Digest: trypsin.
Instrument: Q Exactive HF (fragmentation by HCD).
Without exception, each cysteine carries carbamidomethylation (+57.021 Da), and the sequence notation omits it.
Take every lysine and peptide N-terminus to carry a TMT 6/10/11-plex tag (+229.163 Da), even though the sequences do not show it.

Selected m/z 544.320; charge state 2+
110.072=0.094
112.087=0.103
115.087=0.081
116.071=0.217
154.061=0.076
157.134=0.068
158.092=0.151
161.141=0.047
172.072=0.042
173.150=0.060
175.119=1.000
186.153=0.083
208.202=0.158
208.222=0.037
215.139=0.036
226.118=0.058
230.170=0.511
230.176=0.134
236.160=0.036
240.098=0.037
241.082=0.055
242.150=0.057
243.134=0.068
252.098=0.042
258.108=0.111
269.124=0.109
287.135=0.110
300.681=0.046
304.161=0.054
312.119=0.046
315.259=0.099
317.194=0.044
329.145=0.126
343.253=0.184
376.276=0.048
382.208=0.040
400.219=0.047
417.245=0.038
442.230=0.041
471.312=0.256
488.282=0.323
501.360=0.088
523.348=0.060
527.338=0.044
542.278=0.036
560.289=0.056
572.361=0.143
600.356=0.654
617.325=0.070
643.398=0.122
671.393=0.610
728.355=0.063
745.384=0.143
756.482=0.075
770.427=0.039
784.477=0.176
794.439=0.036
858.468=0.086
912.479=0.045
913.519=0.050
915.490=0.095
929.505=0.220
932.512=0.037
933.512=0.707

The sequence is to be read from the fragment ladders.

The 2+ precursor at m/z 544.320 corresponds to a neutral mass of 1086.625 Da.

Start at 19.018 (water plus a proton) and follow the y series from the C-terminus:
y1 175.119: +156.101 = R
y2 304.161: +129.042 = E
y3 417.245: +113.084 = L/I
y4 488.282: +71.037 = A
y5 617.325: +129.043 = E
y6 745.384: +128.059 = Q
What is left from the last y ion to MH+: 342.25 = L/I with the terminal +229.16

b ladder, starting at 1.007 for a proton, read from the N-terminus:
b1 343.253: +342.246 = L/I with the terminal +229.16
b2 471.312: +128.059 = Q
b3 600.356: +129.044 = E
b4 671.393: +71.037 = A
b5 784.477: +113.084 = L/I
b6 913.519: +129.042 = E
MH+ - H2O - last b ion: 156.10 = R

With a calculated mass of 1086.624 Da, LQEALER is the matched peptide. The steps do not tell L from I, so the letters chosen there are not shown by the ladders.

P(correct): 0.99
Labelled peaks:
ion	m/z
Imm-R-NH3	112.087
y1-NH3+	158.092
y1+	175.119
LE-CO internal	215.139
intact tag	230.170
QE-H2O internal	240.098
LE internal	243.134
QE internal	258.108
y2-NH3+	287.135
y2+	304.161
a1+	315.259
QEA internal	329.145
b1+	343.253
y3-NH3+	400.219
y3+	417.245
QEAL internal	442.230
b2+	471.312
y4+	488.282
a3+	572.361
b3+	600.356
y5+	617.325
a4+	643.398
b4+	671.393
y6-NH3+	728.355
y6+	745.384
a5+	756.482
b5+	784.477
b6+	913.519